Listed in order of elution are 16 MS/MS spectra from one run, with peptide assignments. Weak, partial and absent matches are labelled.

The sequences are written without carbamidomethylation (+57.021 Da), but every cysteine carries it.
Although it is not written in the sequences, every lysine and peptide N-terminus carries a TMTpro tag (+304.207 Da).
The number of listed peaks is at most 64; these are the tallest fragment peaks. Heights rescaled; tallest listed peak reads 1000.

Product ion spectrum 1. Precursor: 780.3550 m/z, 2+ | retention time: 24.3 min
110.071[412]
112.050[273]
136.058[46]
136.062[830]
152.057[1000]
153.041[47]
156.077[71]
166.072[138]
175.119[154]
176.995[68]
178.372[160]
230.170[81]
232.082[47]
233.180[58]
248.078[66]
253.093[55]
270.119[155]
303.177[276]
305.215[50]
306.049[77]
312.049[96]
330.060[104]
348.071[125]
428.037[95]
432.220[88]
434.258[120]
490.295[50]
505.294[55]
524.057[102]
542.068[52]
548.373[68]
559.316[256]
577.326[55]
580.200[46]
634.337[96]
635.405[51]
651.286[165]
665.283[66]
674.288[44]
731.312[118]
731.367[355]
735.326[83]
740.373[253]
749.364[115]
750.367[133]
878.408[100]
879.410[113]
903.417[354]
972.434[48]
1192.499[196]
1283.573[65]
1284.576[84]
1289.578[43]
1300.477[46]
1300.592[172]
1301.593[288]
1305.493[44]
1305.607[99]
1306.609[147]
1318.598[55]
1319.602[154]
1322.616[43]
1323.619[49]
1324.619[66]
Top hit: GQS(+79.97)PASSEEQR
Confidence in the match: 0.99
Precursor neutral mass: 1558.695 Da | Order not fixed by the main ion series: G1-Q2, P4-A5, S6-E8
Interpreted peaks: 175.119 [y1], 303.177 [y2], 305.215 [tag ion], 432.220 [y3], 490.295 [b2], 559.316 [b3-H3PO4], 731.367 [prec-H3PO4(2+)], 735.326 [y6], 903.417 [y8], 972.434 [y9-H3PO4]

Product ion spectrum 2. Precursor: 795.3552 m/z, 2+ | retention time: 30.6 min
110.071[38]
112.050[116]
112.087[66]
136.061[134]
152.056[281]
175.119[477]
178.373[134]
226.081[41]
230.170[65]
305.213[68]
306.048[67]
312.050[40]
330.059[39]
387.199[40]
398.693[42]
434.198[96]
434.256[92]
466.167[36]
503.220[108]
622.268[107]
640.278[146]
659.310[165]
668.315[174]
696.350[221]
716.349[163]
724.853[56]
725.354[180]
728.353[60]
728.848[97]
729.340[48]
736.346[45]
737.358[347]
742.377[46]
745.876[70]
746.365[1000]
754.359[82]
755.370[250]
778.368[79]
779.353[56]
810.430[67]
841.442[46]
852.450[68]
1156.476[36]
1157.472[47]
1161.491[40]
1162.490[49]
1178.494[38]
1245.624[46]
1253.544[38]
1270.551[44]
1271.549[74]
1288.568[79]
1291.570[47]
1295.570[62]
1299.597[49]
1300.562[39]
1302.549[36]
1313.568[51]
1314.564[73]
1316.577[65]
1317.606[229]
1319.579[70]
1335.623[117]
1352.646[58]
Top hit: EFDRHS(+79.97)GSDR
Confidence in the match: 0.95
Other contenders: EFDRHSGS(+79.97)DR (0.05)
The site of the modification is ambiguous.
Precursor neutral mass: 1588.696 Da | Order not fixed by the main ion series: F2-D3, H5-S6, G7-S8
Interpreted peaks (best match): 110.071 [immonium H], 112.087 [immonium R-NH3], 175.119 [y1], 305.213 [tag ion], 398.693 [y7-H3PO4(2+)], 434.198 [y4], 434.256 [b1], 503.220 [y5-H3PO4], 640.278 [y6-H3PO4], 659.310 [b9-H3PO4(2+)], 696.350 [b3], 746.365 [prec-H3PO4(2+)], 852.450 [b4], 1300.562 [b8], 1317.606 [b9-H3PO4]

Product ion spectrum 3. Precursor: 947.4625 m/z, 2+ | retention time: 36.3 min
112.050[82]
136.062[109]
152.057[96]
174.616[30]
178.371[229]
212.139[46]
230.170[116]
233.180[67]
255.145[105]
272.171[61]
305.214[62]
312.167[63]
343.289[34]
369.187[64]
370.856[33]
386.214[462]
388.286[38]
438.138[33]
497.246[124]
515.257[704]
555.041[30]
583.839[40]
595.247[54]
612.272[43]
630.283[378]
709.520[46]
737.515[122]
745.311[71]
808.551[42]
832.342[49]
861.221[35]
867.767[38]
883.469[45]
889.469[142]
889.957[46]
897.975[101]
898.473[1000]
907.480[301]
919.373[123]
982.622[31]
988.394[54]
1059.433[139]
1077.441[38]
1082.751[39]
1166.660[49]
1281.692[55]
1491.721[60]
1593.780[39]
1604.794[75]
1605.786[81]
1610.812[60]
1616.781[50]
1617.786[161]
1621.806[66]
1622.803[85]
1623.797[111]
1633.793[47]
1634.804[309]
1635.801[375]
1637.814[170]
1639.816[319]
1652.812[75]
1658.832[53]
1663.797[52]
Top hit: KAS(+79.97)SSDDEGGPR
Confidence in the match: 0.95
Precursor neutral mass: 1892.910 Da | Order not fixed by the main ion series: P11-R12
Interpreted peaks: 255.145 [y2-NH3], 272.171 [y2], 305.214 [tag ion], 312.167 [y3-NH3], 369.187 [y4-NH3], 386.214 [y4], 497.246 [y5-H2O], 515.257 [y5], 583.839 [b6-H3PO4(2+)], 612.272 [y6-H2O], 630.283 [y6], 709.520 [a1], 737.515 [b1], 745.311 [y7], 808.551 [b2], 832.342 [y8], 898.473 [prec-H3PO4(2+)], 919.373 [y9], 988.394 [y10-H3PO4], 1059.433 [y11-H3PO4], 1166.660 [b6-H3PO4], 1281.692 [b7-H3PO4]

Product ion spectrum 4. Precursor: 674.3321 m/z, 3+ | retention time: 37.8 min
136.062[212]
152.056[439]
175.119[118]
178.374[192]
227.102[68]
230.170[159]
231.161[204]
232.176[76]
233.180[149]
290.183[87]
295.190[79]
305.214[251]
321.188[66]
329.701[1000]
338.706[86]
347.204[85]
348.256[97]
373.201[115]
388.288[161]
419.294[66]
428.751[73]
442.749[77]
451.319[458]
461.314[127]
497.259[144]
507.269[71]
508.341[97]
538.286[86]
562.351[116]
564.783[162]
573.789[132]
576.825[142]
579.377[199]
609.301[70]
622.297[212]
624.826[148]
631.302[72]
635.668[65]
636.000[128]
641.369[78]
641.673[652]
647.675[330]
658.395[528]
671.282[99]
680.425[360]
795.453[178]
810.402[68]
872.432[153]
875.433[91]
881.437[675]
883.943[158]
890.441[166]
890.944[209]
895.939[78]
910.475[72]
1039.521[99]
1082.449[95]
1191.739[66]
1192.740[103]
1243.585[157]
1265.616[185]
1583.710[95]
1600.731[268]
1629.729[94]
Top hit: RQS(+79.97)PEEDDTQK
Confidence in the match: 0.99
Precursor neutral mass: 2019.974 Da | Order not fixed by the main ion series: P4-E5
Interpreted peaks: 227.102 [PE internal], 231.161 [b1(2+)], 295.190 [b2(2+)], 305.214 [tag ion], 329.701 [b3-H3PO4(2+)], 442.749 [b5-H3PO4(2+)], 451.319 [y1], 461.314 [b1], 507.269 [b6-H3PO4(2+)], 562.351 [y2-NH3], 564.783 [b7-H3PO4(2+)], 579.377 [y2], 622.297 [b8-H3PO4(2+)], 641.673 [prec-H3PO4(3+)], 658.395 [b3-H3PO4], 671.282 [b8(2+)], 680.425 [y3], 795.453 [y4], 910.475 [y5], 1039.521 [y6], 1243.585 [b8-H3PO4], 1265.616 [y8]

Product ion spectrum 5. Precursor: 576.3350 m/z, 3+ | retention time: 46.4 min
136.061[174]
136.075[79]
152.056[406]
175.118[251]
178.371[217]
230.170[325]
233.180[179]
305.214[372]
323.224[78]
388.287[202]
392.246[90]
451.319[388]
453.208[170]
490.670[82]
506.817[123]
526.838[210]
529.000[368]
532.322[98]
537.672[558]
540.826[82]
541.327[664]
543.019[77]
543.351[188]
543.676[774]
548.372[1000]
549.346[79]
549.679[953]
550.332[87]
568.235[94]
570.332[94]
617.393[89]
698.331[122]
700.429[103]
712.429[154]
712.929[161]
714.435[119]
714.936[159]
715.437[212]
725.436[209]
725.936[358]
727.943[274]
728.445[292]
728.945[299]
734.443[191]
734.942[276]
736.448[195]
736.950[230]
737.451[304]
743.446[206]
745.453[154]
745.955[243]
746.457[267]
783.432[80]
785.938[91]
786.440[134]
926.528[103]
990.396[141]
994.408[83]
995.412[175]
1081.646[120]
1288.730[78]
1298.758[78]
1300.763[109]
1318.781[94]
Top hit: KSSTS(+79.97)PK
Confidence in the match: 0.80
Other contenders: KSS(+79.97)TSPK (0.10)
The site of the modification is ambiguous.
Precursor neutral mass: 1725.983 Da
Interpreted peaks (best match): 305.214 [tag ion], 451.319 [y1], 506.817 [b4(2+)], 541.327 [b5-H3PO4(2+)], 543.676 [prec-H3PO4(3+)], 548.372 [y2], 570.332 [prec-H2O(3+)], 617.393 [y3-H3PO4], 698.331 [y3-NH3], 1081.646 [b5-H3PO4]

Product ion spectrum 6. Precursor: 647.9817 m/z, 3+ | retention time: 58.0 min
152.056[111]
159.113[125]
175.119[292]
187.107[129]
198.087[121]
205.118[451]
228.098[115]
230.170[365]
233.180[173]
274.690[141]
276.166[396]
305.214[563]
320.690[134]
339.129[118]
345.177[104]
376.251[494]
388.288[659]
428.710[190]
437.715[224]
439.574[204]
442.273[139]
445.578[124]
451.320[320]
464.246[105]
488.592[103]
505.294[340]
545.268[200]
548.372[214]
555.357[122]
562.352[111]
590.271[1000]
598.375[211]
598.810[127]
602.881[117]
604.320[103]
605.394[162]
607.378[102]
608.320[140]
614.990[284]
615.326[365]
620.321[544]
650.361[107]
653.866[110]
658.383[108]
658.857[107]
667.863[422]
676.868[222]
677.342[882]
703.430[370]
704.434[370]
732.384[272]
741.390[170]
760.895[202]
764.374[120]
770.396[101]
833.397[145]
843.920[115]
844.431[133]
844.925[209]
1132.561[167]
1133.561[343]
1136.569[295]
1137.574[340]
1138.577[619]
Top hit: AEDGSS(+79.97)SKEGTSV
Confidence in the match: 0.60
Other contenders: AEDGSSS(+79.97)KEGTSV (0.35)
The site of the modification is ambiguous.
Precursor neutral mass: 1940.923 Da
Interpreted peaks (best match): 187.107 [y2-H2O], 205.118 [y2], 305.214 [tag ion], 345.177 [y4-H2O], 376.251 [b1], 505.294 [b2], 615.326 [prec-H3PO4(3+)], 620.321 [b3], 676.868 [b8-H3PO4(2+)], 677.342 [b4], 741.390 [b9-H3PO4(2+)], 764.374 [b5], 833.397 [b6-H3PO4]

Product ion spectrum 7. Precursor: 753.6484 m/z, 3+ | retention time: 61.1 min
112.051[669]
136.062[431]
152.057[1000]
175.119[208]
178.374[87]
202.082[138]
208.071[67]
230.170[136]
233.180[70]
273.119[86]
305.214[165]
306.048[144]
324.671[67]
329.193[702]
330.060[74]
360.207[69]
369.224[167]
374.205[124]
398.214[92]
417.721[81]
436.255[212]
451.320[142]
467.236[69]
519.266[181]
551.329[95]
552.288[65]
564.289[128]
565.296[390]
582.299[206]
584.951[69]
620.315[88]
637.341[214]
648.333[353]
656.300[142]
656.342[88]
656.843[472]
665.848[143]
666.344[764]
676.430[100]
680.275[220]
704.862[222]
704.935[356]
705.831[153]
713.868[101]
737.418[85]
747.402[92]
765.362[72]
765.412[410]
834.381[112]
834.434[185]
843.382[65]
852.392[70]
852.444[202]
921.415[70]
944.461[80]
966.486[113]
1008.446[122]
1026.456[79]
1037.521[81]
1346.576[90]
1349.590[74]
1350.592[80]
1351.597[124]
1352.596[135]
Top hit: METVSNASSSS(+79.97)NPSS(+79.97)PGR
Confidence in the match: 0.30
Other contenders: METVSNASSS(+79.97)SNPSS(+79.97)PGR (0.30); METVSNASS(+79.97)SSNPSS(+79.97)PGR (0.25); METVSNAS(+79.97)SSSNPSS(+79.97)PGR (0.15)
The site of the modification is ambiguous.
Precursor neutral mass: 2257.923 Da
Interpreted peaks (best match): 175.119 [y1], 273.119 [SNA internal], 305.214 [tag ion], 329.193 [y3], 398.214 [y4-H3PO4], 436.255 [b1], 565.296 [b2], 582.299 [y6-H3PO4], 648.333 [b3-H2O], 666.344 [b3], 680.275 [y6], 737.418 [a4], 747.402 [b4-H2O], 765.412 [b4], 834.434 [b5-H2O], 852.444 [b5], 966.486 [b6], 1037.521 [b7]

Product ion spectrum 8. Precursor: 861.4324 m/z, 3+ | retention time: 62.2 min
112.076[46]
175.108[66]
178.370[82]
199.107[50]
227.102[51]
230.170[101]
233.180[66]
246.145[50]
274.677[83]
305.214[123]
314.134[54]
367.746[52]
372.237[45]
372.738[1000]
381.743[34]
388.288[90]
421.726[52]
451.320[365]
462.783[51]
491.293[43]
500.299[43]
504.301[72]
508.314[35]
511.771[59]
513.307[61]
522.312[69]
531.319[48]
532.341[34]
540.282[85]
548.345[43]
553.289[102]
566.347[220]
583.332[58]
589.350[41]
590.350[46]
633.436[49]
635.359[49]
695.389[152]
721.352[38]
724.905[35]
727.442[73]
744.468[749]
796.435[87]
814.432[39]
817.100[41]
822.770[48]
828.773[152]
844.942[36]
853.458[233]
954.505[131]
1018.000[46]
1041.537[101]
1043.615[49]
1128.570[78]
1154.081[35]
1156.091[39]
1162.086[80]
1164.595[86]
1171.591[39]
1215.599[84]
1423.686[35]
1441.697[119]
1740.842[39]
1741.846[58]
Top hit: SRLT(+79.97)PTTPESSSTGTEDK
Confidence in the match: 0.99
Precursor neutral mass: 2581.275 Da | Order not fixed by the main ion series: S1-R2, L3-T4, P5-T7, P8-E9
Interpreted peaks: 199.107 [PT internal], 227.102 [PE internal], 274.677 [b2(2+)], 305.214 [tag ion], 314.134 [PES internal], 372.738 [b4-H3PO4(2+)], 421.726 [b4(2+)], 451.320 [y1], 511.771 [b6-H2O(2+)], 522.312 [b7-H3PO4(2+)], 531.319 [b2-NH3], 548.345 [b2], 566.347 [y2], 633.436 [a3], 635.359 [b9-H3PO4(2+)], 695.389 [y3], 721.352 [y11(2+)], 744.468 [b4-H3PO4], 796.435 [y4], 828.773 [prec-H3PO4(3+)], 844.942 [b14-H3PO4(2+)], 853.458 [y5], 954.505 [y6], 1041.537 [y7], 1043.615 [b7-H3PO4], 1128.570 [y8], 1215.599 [y9], 1423.686 [y11-H2O], 1441.697 [y11], 1740.842 [y14], 1741.846 [y14+i]

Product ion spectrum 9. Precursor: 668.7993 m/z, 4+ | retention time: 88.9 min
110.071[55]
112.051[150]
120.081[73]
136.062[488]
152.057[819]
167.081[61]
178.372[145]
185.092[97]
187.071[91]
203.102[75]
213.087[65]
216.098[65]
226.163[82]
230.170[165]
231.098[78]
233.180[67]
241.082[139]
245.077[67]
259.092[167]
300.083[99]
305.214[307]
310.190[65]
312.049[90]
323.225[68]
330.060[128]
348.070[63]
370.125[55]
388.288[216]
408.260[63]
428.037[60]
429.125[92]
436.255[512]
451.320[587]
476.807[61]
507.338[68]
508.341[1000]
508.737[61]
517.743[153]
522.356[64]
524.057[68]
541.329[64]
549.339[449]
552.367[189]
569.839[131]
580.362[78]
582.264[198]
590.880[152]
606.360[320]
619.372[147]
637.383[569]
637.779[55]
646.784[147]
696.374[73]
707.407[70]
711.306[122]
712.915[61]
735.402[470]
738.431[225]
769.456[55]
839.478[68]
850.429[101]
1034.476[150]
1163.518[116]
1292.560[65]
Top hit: MLGEDS(+79.97)DEEEEANTTEGK
Confidence in the match: 0.99
Precursor neutral mass: 2671.168 Da | Order not fixed by the main ion series: S6-N13
Interpreted peaks: 185.092 [TT-H2O internal], 187.071 [GE internal], 203.102 [TT internal], 213.087 [TE-H2O internal], 216.098 [NT internal], 226.163 [y1(2+)], 231.098 [TE internal], 241.082 [EE-H2O internal], 245.077 [ED internal], 259.092 [EE internal], 305.214 [tag ion], 310.190 [y3-H2O(2+)], 408.260 [a1], 436.255 [b1], 451.320 [y1], 508.341 [y2], 549.339 [b2], 606.360 [b3], 619.372 [y3-H2O], 637.383 [y3], 707.407 [a4], 735.402 [b4], 738.431 [y4], 839.478 [y5], 850.429 [b5], 1034.476 [b7-H3PO4], 1163.518 [b8-H3PO4], 1292.560 [b9-H3PO4]

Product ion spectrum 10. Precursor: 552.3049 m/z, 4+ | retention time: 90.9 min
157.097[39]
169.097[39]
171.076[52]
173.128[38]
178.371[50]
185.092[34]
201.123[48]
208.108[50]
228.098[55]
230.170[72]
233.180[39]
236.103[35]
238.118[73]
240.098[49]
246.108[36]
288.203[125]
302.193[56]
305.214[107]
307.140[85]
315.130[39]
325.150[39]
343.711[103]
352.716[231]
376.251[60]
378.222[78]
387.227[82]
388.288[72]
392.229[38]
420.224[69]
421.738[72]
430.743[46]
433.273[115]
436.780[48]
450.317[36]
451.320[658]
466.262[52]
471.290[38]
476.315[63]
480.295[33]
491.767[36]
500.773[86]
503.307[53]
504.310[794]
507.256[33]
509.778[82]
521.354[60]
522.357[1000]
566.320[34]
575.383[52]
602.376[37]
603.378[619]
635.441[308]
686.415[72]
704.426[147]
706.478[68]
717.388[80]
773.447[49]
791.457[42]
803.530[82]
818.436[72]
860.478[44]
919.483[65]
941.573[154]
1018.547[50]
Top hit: AGAVTSS(+79.97)ASLSSPALAK
Confidence in the match: 0.65
Other contenders: AGAVTS(+79.97)SASLSSPALAK (0.25); AGAVTSSASLSS(+79.97)PALAK (0.05)
The site of the modification is ambiguous.
Precursor neutral mass: 2205.190 Da
Interpreted peaks (best match): 157.097 [SP-CO internal], 169.097 [PA internal], 173.128 [VT-CO internal], 185.092 [SP internal], 201.123 [VT internal], 305.214 [tag ion], 376.251 [b1], 433.273 [b2], 436.780 [y6-H2O(2+)], 451.320 [y1], 476.315 [a3], 480.295 [y7-H2O(2+)], 504.310 [b3], 522.357 [y2], 575.383 [a4], 603.378 [b4], 635.441 [y3], 686.415 [b5-H2O], 704.426 [b5], 706.478 [y4], 773.447 [b6-H2O], 791.457 [b6], 803.530 [y5], 860.478 [b7-H3PO4], 1018.547 [b9-H3PO4]

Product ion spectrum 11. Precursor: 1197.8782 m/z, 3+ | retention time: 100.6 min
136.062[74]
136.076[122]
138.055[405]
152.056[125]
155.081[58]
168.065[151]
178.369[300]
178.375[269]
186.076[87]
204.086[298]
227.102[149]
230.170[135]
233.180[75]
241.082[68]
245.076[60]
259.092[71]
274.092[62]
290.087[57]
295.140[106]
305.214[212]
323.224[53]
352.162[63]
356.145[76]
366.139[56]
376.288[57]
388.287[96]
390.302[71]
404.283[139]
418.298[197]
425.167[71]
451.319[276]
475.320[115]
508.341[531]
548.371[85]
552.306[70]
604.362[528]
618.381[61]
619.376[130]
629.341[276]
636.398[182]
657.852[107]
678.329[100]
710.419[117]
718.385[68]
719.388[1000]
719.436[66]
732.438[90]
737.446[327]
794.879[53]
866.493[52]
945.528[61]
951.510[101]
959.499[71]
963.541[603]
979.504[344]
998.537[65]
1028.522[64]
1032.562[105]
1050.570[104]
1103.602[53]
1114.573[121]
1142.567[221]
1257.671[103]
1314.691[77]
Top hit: LGEDPYYTENGGGQGYSSGPGAS(+79.97)PETQGK
Confidence in the match: 0.99
Precursor neutral mass: 3590.613 Da | Order not fixed by the main ion series: P5-Y6, T8-G19, P20-S23
Interpreted peaks: 136.076 [immonium Y], 155.081 [GP internal], 227.102 [PE internal], 245.076 [ED internal], 305.214 [tag ion], 390.302 [a1], 418.298 [b1], 451.319 [y1], 475.320 [b2], 508.341 [y2], 552.306 [y8-H3PO4(2+)], 604.362 [b3], 619.376 [y3-NH3], 629.341 [y10-H3PO4(2+)], 636.398 [y3], 657.852 [y11-H3PO4(2+)], 678.329 [y10(2+)], 719.388 [b4], 719.436 [y4-H2O], 737.446 [y4], 866.493 [y5], 945.528 [y6-H2O], 951.510 [a6], 963.541 [y6], 979.504 [b6], 1032.562 [y7-H3PO4], 1103.602 [y8-H3PO4], 1114.573 [a7], 1142.567 [b7], 1257.671 [y10-H3PO4], 1314.691 [y11-H3PO4]

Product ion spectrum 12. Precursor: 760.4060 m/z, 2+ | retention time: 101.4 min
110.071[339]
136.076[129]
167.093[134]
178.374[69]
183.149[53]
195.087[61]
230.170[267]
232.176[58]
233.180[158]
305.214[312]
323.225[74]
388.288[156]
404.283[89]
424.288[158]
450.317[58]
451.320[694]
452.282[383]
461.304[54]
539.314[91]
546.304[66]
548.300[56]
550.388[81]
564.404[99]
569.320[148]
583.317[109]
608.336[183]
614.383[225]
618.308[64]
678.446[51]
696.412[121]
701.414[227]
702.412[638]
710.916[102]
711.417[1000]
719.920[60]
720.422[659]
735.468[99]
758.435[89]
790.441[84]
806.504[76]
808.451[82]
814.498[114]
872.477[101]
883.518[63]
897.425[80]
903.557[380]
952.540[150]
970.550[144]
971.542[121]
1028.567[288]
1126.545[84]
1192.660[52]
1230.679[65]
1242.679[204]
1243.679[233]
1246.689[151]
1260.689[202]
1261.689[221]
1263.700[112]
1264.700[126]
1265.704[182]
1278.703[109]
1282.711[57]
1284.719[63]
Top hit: FSS(+79.97)LSYK
Confidence in the match: 0.98
Precursor neutral mass: 1518.797 Da | Order not fixed by the main ion series: none
Interpreted peaks: 136.076 [immonium Y], 305.214 [tag ion], 424.288 [a1], 451.320 [y1], 452.282 [b1], 539.314 [b2], 608.336 [b3-H3PO4], 614.383 [y2], 701.414 [y3], 711.417 [prec-H3PO4(2+)], 808.451 [b5-H3PO4], 814.498 [y4], 883.518 [y5-H3PO4], 970.550 [y6-H3PO4]

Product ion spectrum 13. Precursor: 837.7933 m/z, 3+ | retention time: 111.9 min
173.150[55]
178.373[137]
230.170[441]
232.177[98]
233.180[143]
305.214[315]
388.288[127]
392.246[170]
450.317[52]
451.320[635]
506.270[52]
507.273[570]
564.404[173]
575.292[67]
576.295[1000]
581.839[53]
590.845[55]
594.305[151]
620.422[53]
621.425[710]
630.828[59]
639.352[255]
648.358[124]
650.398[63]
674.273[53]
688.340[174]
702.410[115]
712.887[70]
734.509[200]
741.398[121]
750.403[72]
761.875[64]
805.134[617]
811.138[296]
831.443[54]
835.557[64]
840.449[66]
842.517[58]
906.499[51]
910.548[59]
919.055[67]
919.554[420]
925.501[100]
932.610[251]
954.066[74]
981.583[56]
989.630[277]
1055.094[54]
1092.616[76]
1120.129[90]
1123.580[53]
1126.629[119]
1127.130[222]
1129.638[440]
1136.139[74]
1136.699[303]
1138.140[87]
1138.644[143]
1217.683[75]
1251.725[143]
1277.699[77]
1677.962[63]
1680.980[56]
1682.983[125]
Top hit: SDS(+79.97)PGKDFGPTLGLK
Confidence in the match: 0.99
Precursor neutral mass: 2510.358 Da | Order not fixed by the main ion series: P4-G5
Interpreted peaks: 305.214 [tag ion], 392.246 [b1], 451.320 [y1], 507.273 [b2], 564.404 [y2], 576.295 [b3-H3PO4], 581.839 [b6-H3PO4(2+)], 621.425 [y3], 630.828 [b6(2+)], 639.352 [b7-H3PO4(2+)], 674.273 [b3], 688.340 [b7(2+)], 702.410 [PGKD internal], 712.887 [b8-H3PO4(2+)], 734.509 [y4], 741.398 [b9-H3PO4(2+)], 761.875 [b8(2+)], 805.134 [prec-H3PO4(3+)], 835.557 [y5], 840.449 [b11-H3PO4(2+)], 842.517 [y10(2+)], 906.499 [PGKDFG internal], 910.548 [y12-H2O(2+)], 919.554 [y12(2+)], 925.501 [b13-H3PO4(2+)], 932.610 [y6], 954.066 [y13-H3PO4(2+)], 989.630 [y7], 1136.699 [y8], 1251.725 [y9], 1277.699 [b7-H3PO4]

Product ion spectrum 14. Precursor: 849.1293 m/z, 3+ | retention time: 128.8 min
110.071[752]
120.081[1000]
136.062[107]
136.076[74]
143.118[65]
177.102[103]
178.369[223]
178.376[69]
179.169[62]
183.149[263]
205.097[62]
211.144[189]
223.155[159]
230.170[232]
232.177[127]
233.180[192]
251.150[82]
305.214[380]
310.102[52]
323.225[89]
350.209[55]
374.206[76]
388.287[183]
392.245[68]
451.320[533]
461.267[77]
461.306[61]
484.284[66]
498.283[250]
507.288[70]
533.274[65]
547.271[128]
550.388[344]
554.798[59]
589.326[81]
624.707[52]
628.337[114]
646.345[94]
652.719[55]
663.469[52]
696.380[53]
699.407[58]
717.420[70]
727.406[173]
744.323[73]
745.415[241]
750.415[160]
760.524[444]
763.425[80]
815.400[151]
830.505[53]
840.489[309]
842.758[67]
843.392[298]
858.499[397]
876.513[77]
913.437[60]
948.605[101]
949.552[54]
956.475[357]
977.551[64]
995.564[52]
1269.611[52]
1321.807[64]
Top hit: SS(+79.97)QGVLHMPLYTSPIVK
Confidence in the match: 0.95
Precursor neutral mass: 2544.366 Da | Order not fixed by the main ion series: S2-G4, P9-Y11, T12-S13
Interpreted peaks: 110.071 [immonium H], 136.076 [immonium Y], 183.149 [PL-CO internal], 211.144 [PL internal], 223.155 [LH-CO internal], 251.150 [LH internal], 305.214 [tag ion], 374.206 [PLY internal], 392.245 [b1], 451.320 [y1], 461.267 [b2-H3PO4], 498.283 [b7-H3PO4(2+)], 547.271 [b7(2+)], 550.388 [y2], 589.326 [b3-H3PO4], 646.345 [b4-H3PO4], 663.469 [y3], 744.323 [b4], 745.415 [b5-H3PO4], 760.524 [y4], 815.400 [a5], 843.392 [b5], 858.499 [b6-H3PO4], 948.605 [y6], 956.475 [b6], 995.564 [b7-H3PO4], 1321.807 [y9]

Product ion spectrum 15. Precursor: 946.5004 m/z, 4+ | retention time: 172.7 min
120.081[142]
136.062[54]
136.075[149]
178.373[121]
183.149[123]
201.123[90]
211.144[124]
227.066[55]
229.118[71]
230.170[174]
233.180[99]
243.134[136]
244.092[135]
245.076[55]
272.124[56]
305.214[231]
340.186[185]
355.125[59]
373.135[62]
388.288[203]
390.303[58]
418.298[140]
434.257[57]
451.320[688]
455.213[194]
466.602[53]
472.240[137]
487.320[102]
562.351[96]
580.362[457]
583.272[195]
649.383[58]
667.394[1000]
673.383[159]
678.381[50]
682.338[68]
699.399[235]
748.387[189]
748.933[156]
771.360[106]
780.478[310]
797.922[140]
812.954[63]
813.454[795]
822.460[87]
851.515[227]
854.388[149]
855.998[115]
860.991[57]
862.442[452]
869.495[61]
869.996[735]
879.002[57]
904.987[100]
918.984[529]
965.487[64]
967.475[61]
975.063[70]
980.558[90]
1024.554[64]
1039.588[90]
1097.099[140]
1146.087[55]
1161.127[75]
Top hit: LS(+79.97)ADYEKVELPLEDQVGDLEALSEK
Confidence in the match: 0.99
Precursor neutral mass: 3781.972 Da | Order not fixed by the main ion series: S2-D4, Y5-K7, P11-D14, Q15-L19
Interpreted peaks: 136.075 [immonium Y], 183.149 [LP-CO internal], 201.123 [LS internal], 211.144 [LP internal], 227.066 [ED-H2O internal], 229.118 [VE internal], 243.134 [EL internal], 244.092 [DQ internal], 245.076 [ED internal], 272.124 [VGD internal], 305.214 [tag ion], 340.186 [ELP internal], 355.125 [EDQ-H2O internal], 373.135 [EDQ internal], 390.303 [a1], 418.298 [b1], 451.320 [y1], 455.213 [PLED internal], 487.320 [b2-H3PO4], 562.351 [y2-H2O], 580.362 [y2], 583.272 [PLEDQ internal], 649.383 [y3-H2O], 667.394 [y3], 673.383 [b4-H3PO4], 682.338 [PLEDQV internal], 699.399 [b7-H3PO4(2+)], 748.387 [b7(2+)], 748.933 [b8-H3PO4(2+)], 771.360 [b4], 780.478 [y4], 797.922 [b8(2+)], 813.454 [b9-H3PO4(2+)], 851.515 [y5], 862.442 [b9(2+)], 869.996 [b10-H3PO4(2+)], 918.984 [b10(2+)], 965.487 [b6-H3PO4], 975.063 [b12-H3PO4(2+)], 980.558 [y6], 1039.588 [b13-H3PO4(2+)], 1097.099 [b14-H3PO4(2+)], 1146.087 [b14(2+)], 1161.127 [b15-H3PO4(2+)]

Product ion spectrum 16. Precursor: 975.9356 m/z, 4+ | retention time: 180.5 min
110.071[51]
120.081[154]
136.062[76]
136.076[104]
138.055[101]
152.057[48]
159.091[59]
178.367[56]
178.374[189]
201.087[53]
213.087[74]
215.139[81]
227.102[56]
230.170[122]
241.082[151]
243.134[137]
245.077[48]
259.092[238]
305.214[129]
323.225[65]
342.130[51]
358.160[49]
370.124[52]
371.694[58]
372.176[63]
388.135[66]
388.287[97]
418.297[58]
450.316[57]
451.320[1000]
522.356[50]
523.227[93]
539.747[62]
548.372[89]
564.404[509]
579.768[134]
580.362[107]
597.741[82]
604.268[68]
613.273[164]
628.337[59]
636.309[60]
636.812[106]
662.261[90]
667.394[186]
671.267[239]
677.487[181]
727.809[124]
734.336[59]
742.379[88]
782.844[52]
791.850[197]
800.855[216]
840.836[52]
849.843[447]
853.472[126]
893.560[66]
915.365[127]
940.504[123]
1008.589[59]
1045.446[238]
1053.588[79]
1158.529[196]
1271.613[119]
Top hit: HADNSS(+79.97)DTEIEDMMAEETLEEMDSELLK
Confidence in the match: 0.40
Other contenders: HADNS(+79.97)SDTEIEDMMAEETLEEMDSELLK (0.35); HADNSSDT(+79.97)EIEDMMAEETLEEMDSELLK (0.15)
The site of the modification is ambiguous.
Precursor neutral mass: 3899.713 Da
Interpreted peaks (best match): 110.071 [immonium H], 201.087 [AE internal], 215.139 [TL internal], 241.082 [EE-H2O internal], 243.134 [EI internal], 245.077 [ED internal], 259.092 [EE internal], 305.214 [tag ion], 358.160 [IED internal], 371.694 [b4(2+)], 372.176 [EIE internal], 451.320 [y1], 564.404 [y2], 597.741 [b8-H2O(2+)], 628.337 [b3], 662.261 [b9-H2O(2+)], 671.267 [b9(2+)], 677.487 [y3], 727.809 [b10(2+)], 742.379 [b4], 800.855 [b12-H3PO4(2+)], 840.836 [b12-H2O(2+)], 849.843 [b12(2+)], 893.560 [y5], 915.365 [b13(2+)], 1008.589 [y6]

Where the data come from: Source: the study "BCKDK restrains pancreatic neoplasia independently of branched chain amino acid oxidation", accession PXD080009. The sample comes from Mus musculus. Conditions of this sample: material: pancreas tissue; extract: phosphopeptide enrichment (Fe-NTA). Digest: trypsin. Spectra were recorded on Orbitrap Fusion Lumos using HCD fragmentation.